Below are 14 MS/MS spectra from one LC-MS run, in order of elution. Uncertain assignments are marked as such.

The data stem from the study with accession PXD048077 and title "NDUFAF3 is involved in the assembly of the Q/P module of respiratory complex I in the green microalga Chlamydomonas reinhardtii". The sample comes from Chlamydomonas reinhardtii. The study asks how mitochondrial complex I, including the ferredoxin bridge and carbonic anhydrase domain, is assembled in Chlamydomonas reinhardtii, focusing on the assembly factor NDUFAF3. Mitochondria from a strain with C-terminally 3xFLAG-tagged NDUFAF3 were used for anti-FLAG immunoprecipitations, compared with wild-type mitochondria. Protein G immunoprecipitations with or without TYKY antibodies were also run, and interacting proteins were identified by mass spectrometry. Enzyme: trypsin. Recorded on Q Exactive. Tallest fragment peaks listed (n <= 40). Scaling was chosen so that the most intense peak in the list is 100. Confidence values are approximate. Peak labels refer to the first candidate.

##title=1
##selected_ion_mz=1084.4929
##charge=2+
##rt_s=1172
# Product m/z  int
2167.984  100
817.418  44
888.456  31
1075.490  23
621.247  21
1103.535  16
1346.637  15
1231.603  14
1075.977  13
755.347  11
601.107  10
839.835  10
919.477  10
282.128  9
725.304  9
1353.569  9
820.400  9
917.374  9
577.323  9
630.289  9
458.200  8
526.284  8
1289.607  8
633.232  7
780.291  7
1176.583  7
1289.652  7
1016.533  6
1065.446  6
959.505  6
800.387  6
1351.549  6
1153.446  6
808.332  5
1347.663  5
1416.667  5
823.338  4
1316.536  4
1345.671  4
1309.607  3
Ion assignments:
* 800.387 = y9-NH3+
* 817.418 = y9+
* 823.338 = b7+
* 888.456 = y10+
* 959.505 = y11+
* 1065.446 = b11+
* 1075.490 = parent-H2O++
* 1075.977 = parent-NH3++
* 1103.535 = y13+
* 1231.603 = y15+
* 1345.671 = y17+
* 1351.549 = b15+
* 1416.667 = y18+
* 2167.984 = parent+
Candidates:
1. QMEEYAAGGGASGAAPGSSSGGLR (prob. 0.90)
Formula: C87H138N28O35S; Intensity explained: 56%; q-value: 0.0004; From protein: Uncharacterized protein (CHLRE_03g148300v5, A0A2K3DVI2)

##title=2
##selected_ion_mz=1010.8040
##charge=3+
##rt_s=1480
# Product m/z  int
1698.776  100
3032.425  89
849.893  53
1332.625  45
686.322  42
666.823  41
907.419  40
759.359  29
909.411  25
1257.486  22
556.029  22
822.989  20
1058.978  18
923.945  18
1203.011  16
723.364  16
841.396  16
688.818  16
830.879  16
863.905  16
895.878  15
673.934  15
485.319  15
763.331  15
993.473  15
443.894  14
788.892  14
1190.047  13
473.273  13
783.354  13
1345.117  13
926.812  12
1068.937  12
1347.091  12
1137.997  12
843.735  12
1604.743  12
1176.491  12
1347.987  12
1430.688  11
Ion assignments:
* 473.273 = b5+
* 666.823 = b14++
* 830.879 = b18++
* 841.396 = y18-NH3++
* 849.893 = y18++
* 907.419 = y19++
* 1137.997 = b24++
* 1332.625 = b14+
* 1698.776 = y18+
Candidates:
1. KTAATDSATEAGLDPSSGPSEDDAEAAAAVPK (prob. 0.60)

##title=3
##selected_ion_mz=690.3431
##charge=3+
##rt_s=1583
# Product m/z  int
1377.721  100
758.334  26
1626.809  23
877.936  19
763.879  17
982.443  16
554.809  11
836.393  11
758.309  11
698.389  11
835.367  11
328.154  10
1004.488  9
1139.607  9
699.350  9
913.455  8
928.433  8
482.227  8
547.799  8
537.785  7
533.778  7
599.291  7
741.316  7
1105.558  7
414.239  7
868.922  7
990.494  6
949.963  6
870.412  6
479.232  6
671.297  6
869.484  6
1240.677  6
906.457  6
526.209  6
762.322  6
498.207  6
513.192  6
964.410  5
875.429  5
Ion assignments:
* 758.334 = y5+
* 763.879 = y13++
* 868.922 = y15-H2O++
* 877.936 = y15++
* 913.455 = y16++
* 928.433 = y7+
* 990.494 = y18-H2O++
Candidates:
1. ATAAEVEAAKAQGLPYC(cam)YR (prob. 0.90)
Formula: C90H141N25O29S; Intensity explained: 20%; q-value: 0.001; From protein: glutamate--tRNA ligase (CHLRE_07g313700v5, A0A2K3DII9)

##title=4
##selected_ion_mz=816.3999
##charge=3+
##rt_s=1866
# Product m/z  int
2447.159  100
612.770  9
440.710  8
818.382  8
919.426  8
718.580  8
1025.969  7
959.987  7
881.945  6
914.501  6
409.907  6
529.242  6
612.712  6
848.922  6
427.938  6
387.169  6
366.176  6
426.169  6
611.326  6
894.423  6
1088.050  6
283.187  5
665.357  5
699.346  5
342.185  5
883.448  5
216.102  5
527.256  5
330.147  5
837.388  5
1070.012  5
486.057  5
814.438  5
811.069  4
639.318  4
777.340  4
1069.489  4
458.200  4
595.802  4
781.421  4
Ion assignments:
* 330.147 = b5+
* 387.169 = b6+
* 458.200 = b7+
* 529.242 = b8+
* 881.945 = y17++
* 959.987 = y19++
* 1088.050 = y23++
Candidates:
1. AGGSGGAAGVSGADATSSSPDRLVPFR (prob. 0.60)

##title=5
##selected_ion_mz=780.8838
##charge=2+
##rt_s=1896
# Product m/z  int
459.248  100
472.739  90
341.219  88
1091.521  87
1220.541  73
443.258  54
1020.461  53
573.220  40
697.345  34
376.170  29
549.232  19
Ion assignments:
* 341.219 = b3+
* 1020.461 = y8+
* 1091.521 = y9+
* 1220.541 = y10+
Candidates:
1. NLIEAQDEIQEMK (prob. 0.90)
Formula: C65H109N17O25S; Intensity explained: 45%; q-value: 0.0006

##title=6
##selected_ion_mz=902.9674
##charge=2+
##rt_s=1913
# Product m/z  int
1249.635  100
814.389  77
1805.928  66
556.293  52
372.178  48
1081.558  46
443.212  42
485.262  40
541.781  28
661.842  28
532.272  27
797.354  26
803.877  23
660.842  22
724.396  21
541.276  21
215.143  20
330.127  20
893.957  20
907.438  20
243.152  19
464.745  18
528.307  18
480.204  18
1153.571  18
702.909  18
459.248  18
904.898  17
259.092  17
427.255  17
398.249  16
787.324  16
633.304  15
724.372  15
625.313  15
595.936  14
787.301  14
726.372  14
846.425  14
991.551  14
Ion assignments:
* 259.092 = int. EE
* 372.178 = int. IEE
* 443.212 = int. IEEA
* 459.248 = y3+
* 485.262 = b4+
* 528.307 = a5+
* 532.272 = y9-H2O++
* 541.276 = y9++
* 541.781 = y9++ M+1
* 556.293 = b5+
* 625.313 = y11++
* 660.842 = y12++
* 724.396 = b7+
* 797.354 = y6-NH3+
* 814.389 = y6+
* 846.425 = y15++
* 893.957 = parent-H2O++
* 991.551 = b10+
* 1081.558 = y9+
* 1249.635 = y11+
Candidates:
1. IIEEAPAPGLPEEFHR (prob. 0.90)
Formula: C82H125N21O25; Intensity explained: 62%; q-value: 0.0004; From protein: Uncharacterized protein (CHLRE_06g278098v5, A0A2K3DNT9)

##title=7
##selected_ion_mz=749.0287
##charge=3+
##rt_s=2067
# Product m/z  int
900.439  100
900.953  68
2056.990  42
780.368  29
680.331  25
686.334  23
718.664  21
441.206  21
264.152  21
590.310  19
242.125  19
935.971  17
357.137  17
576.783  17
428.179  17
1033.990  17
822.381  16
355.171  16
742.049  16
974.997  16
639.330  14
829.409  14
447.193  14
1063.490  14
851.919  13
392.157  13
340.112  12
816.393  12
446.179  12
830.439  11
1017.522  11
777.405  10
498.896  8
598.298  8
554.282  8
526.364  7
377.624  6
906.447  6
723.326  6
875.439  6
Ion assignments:
* 357.137 = b4-H2O+
* 428.179 = b5-H2O+
* 441.206 = y8++
* 590.310 = y5-H2O+
* 686.334 = y20+++
* 780.368 = y7+
* 816.393 = y15++
* 851.919 = y16++
* 900.439 = y17++
* 935.971 = y18++
* 2056.990 = y20+
Candidates:
1. STADAPAC(cam)VVHLAATGDQTFGR (prob. 0.90)
Formula: C94H149N29O33S; Intensity explained: 42%; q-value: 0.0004; From protein: Uncharacterized protein (CHLRE_02g076150v5, A0A2K3E074)

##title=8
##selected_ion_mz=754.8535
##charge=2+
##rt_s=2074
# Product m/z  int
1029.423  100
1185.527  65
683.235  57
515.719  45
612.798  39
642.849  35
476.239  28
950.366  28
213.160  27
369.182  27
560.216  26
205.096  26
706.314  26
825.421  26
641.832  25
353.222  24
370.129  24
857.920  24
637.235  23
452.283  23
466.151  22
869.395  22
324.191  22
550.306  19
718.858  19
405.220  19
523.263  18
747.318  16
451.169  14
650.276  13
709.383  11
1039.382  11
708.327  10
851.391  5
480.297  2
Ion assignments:
* 324.191 = b3+
* 476.239 = y4+
* 706.314 = y6+
* 851.391 = y7-H2O+
* 869.395 = y7+
* 1029.423 = y8+
* 1185.527 = y10+
Candidates:
1. (pyro)-QLVGVC(cam)YTEEEAK (prob. 0.90)
Formula: C65H101N15O24S; Intensity explained: 29%; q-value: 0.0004; From protein: Cytochrome c1 (cyc1, Q9FQ96)

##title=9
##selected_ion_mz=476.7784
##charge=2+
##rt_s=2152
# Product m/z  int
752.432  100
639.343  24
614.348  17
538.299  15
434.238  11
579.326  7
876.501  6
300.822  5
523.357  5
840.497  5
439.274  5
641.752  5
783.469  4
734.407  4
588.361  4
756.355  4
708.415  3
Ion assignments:
* 434.238 = y3-NH3+
* 538.299 = y4+
* 639.343 = y5+
* 734.407 = y6-H2O+
* 752.432 = y6+
Candidates:
1. SILTSYLR (prob. 0.90)
Formula: C43H73N11O13; Intensity explained: 69%; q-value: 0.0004; From protein: AAA+ ATPase domain-containing protein (CHLRE_13g580050v5, A0A2K3D0B8)

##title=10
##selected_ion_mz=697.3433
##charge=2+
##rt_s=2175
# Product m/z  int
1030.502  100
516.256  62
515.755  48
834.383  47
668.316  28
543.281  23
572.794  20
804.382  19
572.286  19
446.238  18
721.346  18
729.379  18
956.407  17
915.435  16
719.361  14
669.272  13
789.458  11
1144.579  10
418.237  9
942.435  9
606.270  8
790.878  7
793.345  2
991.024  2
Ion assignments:
* 446.238 = y4+
* 515.755 = y9++
* 606.270 = y5+
* 719.361 = y6+
* 834.383 = y7+
* 915.435 = y8-H2O+
* 1030.502 = y9+
Candidates:
1. SYLPVDLC(cam)AEAR (prob. 0.99)
Formula: C60H96N16O20S; Intensity explained: 47%; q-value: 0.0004; From protein: Phytoene synthase (CHLRE_03g194300v5, A0A2K3DYK3)

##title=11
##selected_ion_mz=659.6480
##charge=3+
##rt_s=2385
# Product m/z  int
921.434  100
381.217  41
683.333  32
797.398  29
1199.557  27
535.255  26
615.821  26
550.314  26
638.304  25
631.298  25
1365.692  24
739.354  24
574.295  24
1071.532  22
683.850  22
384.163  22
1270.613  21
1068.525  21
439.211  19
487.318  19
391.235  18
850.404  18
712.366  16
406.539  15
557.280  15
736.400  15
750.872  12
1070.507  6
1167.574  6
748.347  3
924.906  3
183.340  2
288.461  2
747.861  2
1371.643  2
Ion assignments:
* 384.163 = b3+
* 683.333 = y12++
* 739.354 = y13-NH3++
* 747.861 = y13++
* 797.398 = y14++
* 850.404 = y7+
* 921.434 = y8+
* 1167.574 = y10+
* 1365.692 = y12+
Candidates:
1. GYYVEPTVFADVKDDMK (prob. 0.90)
Formula: C90H133N19O29S; Intensity explained: 36%; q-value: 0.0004; From protein: Aldehyde dehydrogenase domain-containing protein (CHLRE_12g500150v5, A0A2K3D399)

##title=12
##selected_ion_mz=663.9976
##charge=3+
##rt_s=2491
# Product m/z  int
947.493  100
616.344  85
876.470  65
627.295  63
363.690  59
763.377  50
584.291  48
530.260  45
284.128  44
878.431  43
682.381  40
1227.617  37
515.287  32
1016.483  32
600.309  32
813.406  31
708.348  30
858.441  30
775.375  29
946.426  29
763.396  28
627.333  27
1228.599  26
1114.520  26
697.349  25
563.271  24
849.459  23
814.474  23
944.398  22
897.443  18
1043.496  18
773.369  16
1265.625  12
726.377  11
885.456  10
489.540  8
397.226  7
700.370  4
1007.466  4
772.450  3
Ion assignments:
* 284.128 = b3+
* 530.260 = y9-NH3++
* 616.344 = y5+
* 627.295 = b6+
* 708.348 = b7-H2O+
* 726.377 = b7+
* 763.377 = y6+
* 813.406 = b8+
* 858.441 = y7-H2O+
* 876.470 = y7+
* 947.493 = y8+
* 1043.496 = b10+
* 1114.520 = b11+
* 1227.617 = b12+
Candidates:
1. PADLTEVSTEALM(ox)AEIQR (prob. 0.90)
Formula: C83H140N22O32S; Intensity explained: 50%; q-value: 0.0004; From protein: adenylate kinase (CHLRE_12g557600v5, A0A2K3D5Q3)

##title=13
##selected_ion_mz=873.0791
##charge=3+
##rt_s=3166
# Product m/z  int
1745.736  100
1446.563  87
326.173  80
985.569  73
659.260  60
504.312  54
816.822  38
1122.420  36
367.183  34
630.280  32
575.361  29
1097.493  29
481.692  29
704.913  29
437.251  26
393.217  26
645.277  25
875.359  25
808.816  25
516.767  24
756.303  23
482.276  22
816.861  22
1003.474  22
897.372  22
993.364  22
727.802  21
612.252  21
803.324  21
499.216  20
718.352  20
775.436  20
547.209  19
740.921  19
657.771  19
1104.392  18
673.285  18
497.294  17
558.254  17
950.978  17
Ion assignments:
* 326.173 = int. PVE
* 504.312 = y4+
* 575.361 = y5+
* 612.252 = b6-H2O+
* 630.280 = b6+
* 775.436 = y7+
* 950.978 = y16++
* 985.569 = y9+
* 1104.392 = b10-NH3+
* 1446.563 = b13+
* 1745.736 = b15+
Candidates:
1. EAVDSQSDEC(cam)PVEWLPAEAPLFK (prob. 0.90)
Formula: C116H173N27O40S; Intensity explained: 42%; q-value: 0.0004; From protein: Acetyl-coenzyme A synthetase (CHLRE_01g071662v5, A0A2K3E8I5)

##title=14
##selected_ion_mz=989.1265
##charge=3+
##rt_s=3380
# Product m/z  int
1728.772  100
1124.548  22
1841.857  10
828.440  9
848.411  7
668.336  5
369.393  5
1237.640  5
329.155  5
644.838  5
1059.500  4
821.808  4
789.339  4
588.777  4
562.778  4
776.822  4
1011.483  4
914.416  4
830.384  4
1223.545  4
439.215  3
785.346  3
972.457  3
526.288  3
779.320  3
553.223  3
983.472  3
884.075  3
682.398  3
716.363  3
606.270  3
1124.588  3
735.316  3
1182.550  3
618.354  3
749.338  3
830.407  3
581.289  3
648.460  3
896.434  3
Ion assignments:
* 439.215 = b4-H2O+
* 588.777 = y9++
* 735.316 = b6+
* 830.384 = b7-H2O+
* 848.411 = b7+
* 983.472 = parent-NH3+++
* 1011.483 = b8+
* 1059.500 = y17++
* 1124.548 = b9+
* 1237.640 = b10+
* 1728.772 = y14+
* 1841.857 = y15+
Candidates:
1. EVDIYDIYLLPPNEDPETC(cam)QSWLR (prob. 0.90)
Formula: C133H197N31O44S; Intensity explained: 63%; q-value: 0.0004; From protein: CYTH domain-containing protein (CHLRE_13g590300v5, A0A2K3D121)